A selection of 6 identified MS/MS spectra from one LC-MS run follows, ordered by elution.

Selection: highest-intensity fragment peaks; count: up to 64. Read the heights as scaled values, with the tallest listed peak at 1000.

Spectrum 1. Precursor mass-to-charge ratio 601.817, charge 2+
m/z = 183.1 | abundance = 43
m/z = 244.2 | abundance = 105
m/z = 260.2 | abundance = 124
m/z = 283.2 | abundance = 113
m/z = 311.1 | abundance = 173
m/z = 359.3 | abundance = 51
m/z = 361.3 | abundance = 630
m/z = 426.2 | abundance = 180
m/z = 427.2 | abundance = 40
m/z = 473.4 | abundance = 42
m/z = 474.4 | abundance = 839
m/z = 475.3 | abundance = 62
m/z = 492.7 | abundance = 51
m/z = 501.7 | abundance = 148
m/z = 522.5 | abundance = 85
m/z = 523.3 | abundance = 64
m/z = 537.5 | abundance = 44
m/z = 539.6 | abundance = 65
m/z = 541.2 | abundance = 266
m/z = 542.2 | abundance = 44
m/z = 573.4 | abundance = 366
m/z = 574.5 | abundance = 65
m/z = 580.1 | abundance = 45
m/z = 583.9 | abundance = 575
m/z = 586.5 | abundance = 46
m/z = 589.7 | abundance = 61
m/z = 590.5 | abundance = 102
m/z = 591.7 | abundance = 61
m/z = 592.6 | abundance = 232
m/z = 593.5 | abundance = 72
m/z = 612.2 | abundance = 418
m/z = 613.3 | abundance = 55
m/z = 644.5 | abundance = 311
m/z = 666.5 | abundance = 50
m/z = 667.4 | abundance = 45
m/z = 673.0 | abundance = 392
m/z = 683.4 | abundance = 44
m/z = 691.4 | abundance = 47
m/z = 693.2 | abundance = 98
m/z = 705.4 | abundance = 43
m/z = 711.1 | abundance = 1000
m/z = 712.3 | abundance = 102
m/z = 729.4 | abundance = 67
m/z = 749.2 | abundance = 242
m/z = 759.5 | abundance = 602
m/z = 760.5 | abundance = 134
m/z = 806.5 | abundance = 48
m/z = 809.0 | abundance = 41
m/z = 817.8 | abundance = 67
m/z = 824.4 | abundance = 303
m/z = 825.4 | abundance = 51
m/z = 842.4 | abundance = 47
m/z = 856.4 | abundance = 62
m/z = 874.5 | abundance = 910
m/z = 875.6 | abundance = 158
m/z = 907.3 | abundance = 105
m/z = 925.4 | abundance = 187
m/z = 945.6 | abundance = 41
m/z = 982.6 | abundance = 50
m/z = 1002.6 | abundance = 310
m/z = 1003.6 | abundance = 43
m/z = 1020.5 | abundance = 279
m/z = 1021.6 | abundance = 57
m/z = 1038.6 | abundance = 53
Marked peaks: 260.2 y2 +IK, 361.3 y3 +T, 474.4 y4 +L, 573.4 y5 +V, 644.5 y6 +A, 759.5 y7 +D, 874.5 y8 +D, 945.6 y9 +A, 473.4 y9^2, 1002.6 y10 +G, 501.7 y10^2, 537.5 y11^2 +A, 729.4 b8, 842.4 b9 +L, 856.4 y8-18, 183.1 b2-18, 311.1 b4-18, 426.2 b5-18, 541.2 b6-18, 612.2 b7-18, 824.4 b9-18, 925.4 b10-18, 1038.6 b11-18, 592.6 prec-18^2, 427.2 b5-18 M+1, 475.3 y4 M+1, 542.2 b6-18 M+1, 574.5 y5 M+1, 613.3 b7-18 M+1, 760.5 y7 M+1, 825.4 b9-18 M+1, 875.6 y8 M+1, 1003.6 y10 M+1
Possible sequences:
#1 EAGADDAVLTIK (99%)
Molecular formula: C51H87N13O20; Theoretical neutral mass: 1201.6190 Da; Taxon: Butyrivibrio fibrisolvens; Neutral mass: 1201.619 Da

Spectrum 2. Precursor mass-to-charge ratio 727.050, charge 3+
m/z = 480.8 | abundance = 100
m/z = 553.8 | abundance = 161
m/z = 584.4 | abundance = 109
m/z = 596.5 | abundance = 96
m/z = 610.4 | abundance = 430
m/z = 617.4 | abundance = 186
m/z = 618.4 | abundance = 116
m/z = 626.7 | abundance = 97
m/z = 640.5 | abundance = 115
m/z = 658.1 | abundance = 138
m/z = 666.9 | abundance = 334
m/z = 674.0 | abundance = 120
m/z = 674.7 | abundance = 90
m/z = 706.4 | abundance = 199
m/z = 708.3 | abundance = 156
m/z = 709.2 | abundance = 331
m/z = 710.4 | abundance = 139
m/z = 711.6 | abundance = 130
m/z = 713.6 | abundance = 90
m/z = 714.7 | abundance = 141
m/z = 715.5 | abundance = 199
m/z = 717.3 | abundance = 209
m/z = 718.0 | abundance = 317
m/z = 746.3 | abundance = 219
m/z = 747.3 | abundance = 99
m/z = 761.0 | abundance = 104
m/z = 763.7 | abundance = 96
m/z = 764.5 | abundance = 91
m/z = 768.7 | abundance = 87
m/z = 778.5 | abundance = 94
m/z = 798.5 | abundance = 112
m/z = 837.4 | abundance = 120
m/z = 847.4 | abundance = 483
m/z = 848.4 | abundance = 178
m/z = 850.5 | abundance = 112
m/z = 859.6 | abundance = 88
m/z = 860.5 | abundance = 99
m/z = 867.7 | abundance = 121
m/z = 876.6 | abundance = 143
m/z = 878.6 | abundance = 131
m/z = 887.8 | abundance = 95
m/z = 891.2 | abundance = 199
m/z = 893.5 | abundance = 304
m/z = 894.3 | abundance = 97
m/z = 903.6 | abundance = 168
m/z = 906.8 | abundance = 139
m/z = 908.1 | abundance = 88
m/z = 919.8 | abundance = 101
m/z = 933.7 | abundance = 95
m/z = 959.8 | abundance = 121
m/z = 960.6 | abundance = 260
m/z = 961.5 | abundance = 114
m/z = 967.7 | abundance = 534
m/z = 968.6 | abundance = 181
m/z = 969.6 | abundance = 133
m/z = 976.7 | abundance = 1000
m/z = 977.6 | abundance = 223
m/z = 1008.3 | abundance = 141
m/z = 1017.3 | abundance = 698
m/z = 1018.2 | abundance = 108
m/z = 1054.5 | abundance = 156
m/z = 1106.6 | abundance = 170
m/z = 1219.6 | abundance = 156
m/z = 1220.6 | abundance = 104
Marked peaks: 617.4 y5, 746.3 y6 +E, 847.4 y7 +T, 960.6 y8 +L, 876.6 y16^2, 976.7 y18^2 +SI, 1106.6 b11, 553.8 b11^2, 1219.6 b12 +I, 610.4 b12^2, 666.9 b13^2 +L, 717.3 b14^2 +T, 903.6 b17^2 +ENE, 967.7 b18^2 +Q, 1017.3 b19^2 +V, 747.3 y6 M+1, 848.4 y7 M+1, 961.5 y8 M+1, 1220.6 b12 M+1
Possible sequences:
#1 NISINLGHADAILTENEQVK (99%)
Molecular formula: C93H155N27O33; Theoretical neutral mass: 2178.1281 Da; Taxon: Butyrivibrio fibrisolvens; Neutral mass: 2178.128 Da

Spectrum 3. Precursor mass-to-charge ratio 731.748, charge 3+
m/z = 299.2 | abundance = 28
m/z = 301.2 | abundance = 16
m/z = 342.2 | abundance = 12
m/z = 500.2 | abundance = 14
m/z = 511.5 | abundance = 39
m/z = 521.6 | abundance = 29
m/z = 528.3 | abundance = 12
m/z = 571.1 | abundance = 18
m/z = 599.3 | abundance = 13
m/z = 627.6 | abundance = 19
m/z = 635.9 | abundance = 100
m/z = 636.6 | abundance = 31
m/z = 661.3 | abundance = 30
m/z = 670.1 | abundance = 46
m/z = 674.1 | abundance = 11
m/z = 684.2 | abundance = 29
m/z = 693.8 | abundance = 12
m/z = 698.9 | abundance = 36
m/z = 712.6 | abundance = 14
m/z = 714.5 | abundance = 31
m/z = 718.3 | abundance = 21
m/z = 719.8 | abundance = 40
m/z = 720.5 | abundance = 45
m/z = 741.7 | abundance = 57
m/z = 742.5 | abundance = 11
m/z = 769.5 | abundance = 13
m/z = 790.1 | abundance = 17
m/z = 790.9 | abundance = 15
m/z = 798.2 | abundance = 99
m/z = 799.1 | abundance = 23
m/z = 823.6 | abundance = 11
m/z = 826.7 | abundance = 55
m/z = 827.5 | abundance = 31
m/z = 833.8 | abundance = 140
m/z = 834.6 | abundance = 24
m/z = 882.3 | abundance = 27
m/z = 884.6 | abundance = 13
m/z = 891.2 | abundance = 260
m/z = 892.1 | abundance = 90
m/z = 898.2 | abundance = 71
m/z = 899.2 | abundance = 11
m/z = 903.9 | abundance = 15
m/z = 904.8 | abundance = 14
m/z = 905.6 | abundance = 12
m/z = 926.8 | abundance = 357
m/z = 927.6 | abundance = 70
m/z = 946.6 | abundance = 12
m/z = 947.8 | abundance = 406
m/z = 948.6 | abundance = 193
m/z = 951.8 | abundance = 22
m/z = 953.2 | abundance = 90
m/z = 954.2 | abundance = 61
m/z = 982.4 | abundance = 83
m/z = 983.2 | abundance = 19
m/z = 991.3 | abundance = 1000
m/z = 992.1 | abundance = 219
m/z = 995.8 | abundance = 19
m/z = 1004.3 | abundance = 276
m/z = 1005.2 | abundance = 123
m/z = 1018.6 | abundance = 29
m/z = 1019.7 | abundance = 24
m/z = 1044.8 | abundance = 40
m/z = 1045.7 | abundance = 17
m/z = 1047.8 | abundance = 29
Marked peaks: 521.6 y10^2, 798.2 y15^2, 833.8 y16^2 +A, 926.8 y18^2 +GE, 991.3 y19^2 +E, 1047.8 y20^2 +I, 982.4 y19-18^2 or y19-17^2
Possible sequences:
#1 VIEGEALDLIVGSRPLMVPGK (99%)
Molecular formula: C98H169N25O29S; Theoretical neutral mass: 2192.2239 Da; Taxon: Butyrivibrio fibrisolvens; Neutral mass: 2192.222 Da

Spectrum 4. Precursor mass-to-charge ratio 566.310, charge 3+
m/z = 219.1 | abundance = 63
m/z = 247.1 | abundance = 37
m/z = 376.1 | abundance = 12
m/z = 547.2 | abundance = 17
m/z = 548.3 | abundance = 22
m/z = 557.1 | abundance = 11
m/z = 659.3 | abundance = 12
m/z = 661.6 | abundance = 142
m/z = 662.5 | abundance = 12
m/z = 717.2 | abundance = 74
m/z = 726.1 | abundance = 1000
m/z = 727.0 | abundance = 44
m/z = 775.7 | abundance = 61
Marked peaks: 661.6 y12^2, 726.1 y13^2 +E, 775.7 y14^2 +V, 247.1 b2 +FV, 376.1 b3 +E, 219.1 a2
Possible sequences:
#1 FVEGATELIYDALKK (90%)
Molecular formula: C79H125N17O24; Theoretical neutral mass: 1695.9083 Da; Taxon: Butyrivibrio fibrisolvens; Neutral mass: 1695.908 Da

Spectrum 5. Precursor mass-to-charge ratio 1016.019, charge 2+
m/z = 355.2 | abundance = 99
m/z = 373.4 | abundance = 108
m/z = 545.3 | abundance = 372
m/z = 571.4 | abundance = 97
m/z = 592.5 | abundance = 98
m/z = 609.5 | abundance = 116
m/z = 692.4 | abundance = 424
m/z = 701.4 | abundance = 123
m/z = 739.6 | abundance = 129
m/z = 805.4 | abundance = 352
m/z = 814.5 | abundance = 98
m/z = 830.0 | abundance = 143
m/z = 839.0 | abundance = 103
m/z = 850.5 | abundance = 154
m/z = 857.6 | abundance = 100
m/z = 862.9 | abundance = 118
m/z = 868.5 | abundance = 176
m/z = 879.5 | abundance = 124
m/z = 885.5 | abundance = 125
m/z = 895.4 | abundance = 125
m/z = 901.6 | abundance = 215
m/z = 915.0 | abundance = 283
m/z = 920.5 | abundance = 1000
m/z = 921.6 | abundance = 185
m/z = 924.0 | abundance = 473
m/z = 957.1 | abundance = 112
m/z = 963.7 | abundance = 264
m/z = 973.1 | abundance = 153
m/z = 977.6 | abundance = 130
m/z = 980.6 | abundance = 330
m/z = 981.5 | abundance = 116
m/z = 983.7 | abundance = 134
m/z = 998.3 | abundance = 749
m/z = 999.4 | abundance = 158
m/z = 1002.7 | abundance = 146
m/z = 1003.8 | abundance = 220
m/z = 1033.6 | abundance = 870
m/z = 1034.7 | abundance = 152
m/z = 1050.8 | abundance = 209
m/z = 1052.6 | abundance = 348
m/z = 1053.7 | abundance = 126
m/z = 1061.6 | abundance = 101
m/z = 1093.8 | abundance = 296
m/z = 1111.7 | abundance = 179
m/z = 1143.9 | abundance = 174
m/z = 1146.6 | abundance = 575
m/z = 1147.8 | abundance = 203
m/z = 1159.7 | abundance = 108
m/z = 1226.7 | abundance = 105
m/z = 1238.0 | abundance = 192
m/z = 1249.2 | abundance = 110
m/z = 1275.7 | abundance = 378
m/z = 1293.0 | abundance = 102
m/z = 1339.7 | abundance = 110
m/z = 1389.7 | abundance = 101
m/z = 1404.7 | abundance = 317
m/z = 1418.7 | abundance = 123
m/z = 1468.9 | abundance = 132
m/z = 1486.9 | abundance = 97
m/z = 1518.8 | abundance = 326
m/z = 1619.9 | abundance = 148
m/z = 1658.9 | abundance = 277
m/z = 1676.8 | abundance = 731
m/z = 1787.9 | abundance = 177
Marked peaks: 373.4 y3 +EPK, 545.3 y5 +GD, 692.4 y6 +F, 805.4 y7 +L, 920.5 y8 +D, 1033.6 y9 +I, 1146.6 y10 +I, 1275.7 y11 +E, 1404.7 y12 +E, 1518.8 y13 +N, 1619.9 y14 +T, 1676.8 y15 +G, 839.0 y15^2, 895.4 y16^2 +I, 924.0 y17^2 +G, 355.2 b4, 885.5 b9, 1111.7 b11 +II, 1226.7 b12 +D, 1339.7 b13 +L, 1486.9 b14 +F, 1658.9 b16 +GD, 1787.9 b17 +E, 609.5 b7-18, 868.5 b9-17, 980.6 y18^2 or b10-18, 921.6 y8 M+1, 1034.7 y9 M+1, 1147.8 y10 M+1
Possible sequences:
#1 ALGIGTNEEIIDLFGDEPK (99%)
Molecular formula: C90H143N21O32; Theoretical neutral mass: 2030.0208 Da; Taxon: Butyrivibrio fibrisolvens; Neutral mass: 2030.023 Da

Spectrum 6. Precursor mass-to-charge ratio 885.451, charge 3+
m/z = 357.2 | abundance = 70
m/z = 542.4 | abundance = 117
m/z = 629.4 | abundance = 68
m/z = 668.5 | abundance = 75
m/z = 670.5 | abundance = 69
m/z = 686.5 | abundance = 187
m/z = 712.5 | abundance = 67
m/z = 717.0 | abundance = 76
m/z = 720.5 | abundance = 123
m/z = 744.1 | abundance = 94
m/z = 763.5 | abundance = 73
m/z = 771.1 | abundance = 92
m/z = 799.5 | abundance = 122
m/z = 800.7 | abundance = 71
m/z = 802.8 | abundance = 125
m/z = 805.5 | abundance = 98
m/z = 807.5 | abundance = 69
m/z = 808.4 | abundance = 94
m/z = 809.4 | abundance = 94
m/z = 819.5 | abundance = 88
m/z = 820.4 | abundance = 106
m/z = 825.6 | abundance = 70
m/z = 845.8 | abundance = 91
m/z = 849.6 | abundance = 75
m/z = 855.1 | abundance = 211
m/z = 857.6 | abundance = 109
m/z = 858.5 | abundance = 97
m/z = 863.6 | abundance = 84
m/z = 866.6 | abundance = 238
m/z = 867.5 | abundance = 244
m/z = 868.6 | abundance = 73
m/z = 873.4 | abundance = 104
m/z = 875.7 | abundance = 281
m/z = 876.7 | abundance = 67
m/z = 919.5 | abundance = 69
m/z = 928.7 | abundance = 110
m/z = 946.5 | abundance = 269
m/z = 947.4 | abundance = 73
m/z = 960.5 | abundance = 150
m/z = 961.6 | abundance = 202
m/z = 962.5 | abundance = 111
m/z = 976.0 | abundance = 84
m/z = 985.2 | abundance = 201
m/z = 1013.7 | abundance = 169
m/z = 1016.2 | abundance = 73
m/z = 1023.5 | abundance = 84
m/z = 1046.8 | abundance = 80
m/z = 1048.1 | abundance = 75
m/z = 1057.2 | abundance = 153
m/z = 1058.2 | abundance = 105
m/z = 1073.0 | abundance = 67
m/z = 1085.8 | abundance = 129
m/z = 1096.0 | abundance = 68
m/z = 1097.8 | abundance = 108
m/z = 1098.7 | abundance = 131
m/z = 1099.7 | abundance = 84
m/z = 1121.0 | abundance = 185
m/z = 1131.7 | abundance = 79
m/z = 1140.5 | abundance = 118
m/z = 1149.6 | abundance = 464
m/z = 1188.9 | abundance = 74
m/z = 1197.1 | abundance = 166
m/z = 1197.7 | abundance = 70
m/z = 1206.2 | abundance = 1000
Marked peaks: 357.2 y3 +LPK, 542.4 y6 +GAG, 629.4 y7 +S, 686.5 y8 +G, 799.5 y9 +I, 946.5 y10 +F, 712.5 b13^2, 805.5 b15^2 +DA, 855.1 b16^2 +V, 928.7 b17^2 +F, 985.2 b18^2 +I, 1013.7 b19^2 +G, 1057.2 b20^2 +S, 1085.8 b21^2 +G, 1121.0 b22^2 +A, 1149.6 b23^2 +G, 1206.2 b24^2 +L, 668.5 y8-18, 1098.7 y12-18, 919.5 b17-18^2, 1048.1 b20-18^2, 1140.5 b23-18^2, 1197.1 b24-18^2, 947.4 y10 M+1, 1099.7 y12-18 M+1
Possible sequences:
#1 SVTIDSLMKDEGFDAVFIGSGAGLPK (90%)
Molecular formula: C118H188N28O39S; Theoretical neutral mass: 2653.3309 Da; Taxon: Butyrivibrio fibrisolvens; Neutral mass: 2653.331 Da

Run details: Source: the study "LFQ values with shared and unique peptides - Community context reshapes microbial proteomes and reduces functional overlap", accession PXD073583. Conditions of this sample: medium: YCFA medium. The protein sample was treated with trypsin for digestion. Fragmentation: CID. Fragment tolerance: 0.5 m/z.